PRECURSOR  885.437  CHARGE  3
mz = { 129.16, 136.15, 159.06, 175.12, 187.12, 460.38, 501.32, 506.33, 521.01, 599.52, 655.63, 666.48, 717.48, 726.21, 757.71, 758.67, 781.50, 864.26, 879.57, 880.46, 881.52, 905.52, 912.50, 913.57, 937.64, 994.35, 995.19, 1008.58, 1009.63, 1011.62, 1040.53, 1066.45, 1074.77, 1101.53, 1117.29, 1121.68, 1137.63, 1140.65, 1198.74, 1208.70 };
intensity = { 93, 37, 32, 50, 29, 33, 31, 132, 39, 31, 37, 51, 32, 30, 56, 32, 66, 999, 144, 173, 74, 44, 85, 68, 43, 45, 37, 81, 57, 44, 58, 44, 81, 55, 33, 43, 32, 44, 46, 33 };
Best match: (+43.01)-SYGRPPPDVEGM(+15.99)TSLKVDNLTYR (80%)
Observed mass: 2653.289 Da
What each peak is: 175.12 = y1, 666.48 = y5, 880.46 = y7, 1008.58 = y8, 1121.68 = y9, 1208.70 = y10, 655.63 = y11^2, 757.71 = y13^2, 1074.77 = y19^2, 1198.74 = b11, 937.64 = b17^2, 136.15 = immonium Y, 881.52 = y7+i, 1009.63 = y8+i

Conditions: Sampled organism(s): Mus musculus. Experimental condition: strain: TX1072 female embryonic stem cell line or derived clone; material: embryonic stem cell nuclear extract; extract: anti-FLAG immunoprecipitation, on-bead digest. The sample was digested using trypsin. Instrument: Orbitrap Fusion, HCD. Expect fragment mass errors of up to 0.5 m/z.